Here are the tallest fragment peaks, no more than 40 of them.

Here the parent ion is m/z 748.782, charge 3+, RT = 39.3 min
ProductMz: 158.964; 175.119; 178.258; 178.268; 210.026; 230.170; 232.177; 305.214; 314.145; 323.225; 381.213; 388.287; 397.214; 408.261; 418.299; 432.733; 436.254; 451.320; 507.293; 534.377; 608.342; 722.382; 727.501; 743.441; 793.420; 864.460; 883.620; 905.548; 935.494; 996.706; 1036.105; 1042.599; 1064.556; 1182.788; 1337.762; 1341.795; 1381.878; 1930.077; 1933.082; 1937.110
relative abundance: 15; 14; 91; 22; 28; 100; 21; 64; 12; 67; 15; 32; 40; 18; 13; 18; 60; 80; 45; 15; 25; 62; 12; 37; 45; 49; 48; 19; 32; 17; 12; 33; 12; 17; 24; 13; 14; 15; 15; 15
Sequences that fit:
1) [TMTpro]-MATNAAAQNAIK[TMTpro]K[TMTpro] [99%]
Formula: C79[13C]21H173N21[15N]6O27S; Calculated mass: 2243.3242 Da; Matched intensity: 44%; Cleavages seen: 11 of 12; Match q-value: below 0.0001; Order not fixed by the main ion series: Q8-N9
Assignments: 305.21 is intact tag, 314.15 is internal AQN, 408.26 is a1, 436.25 is b1, 451.32 is y1, 507.29 is b2, 534.38 is y4 2+, 608.34 is b3, 722.38 is b4, 793.42 is b5, 864.46 is b6, 883.62 is y2, 935.49 is b7, 996.71 is y3

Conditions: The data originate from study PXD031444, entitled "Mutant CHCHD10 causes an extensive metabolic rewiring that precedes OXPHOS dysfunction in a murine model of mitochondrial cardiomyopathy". The biological source of the sample is Mus musculus. Protein digestion was performed with trypsin. Precursors were fragmented using HCD; instrument: Orbitrap Fusion Lumos.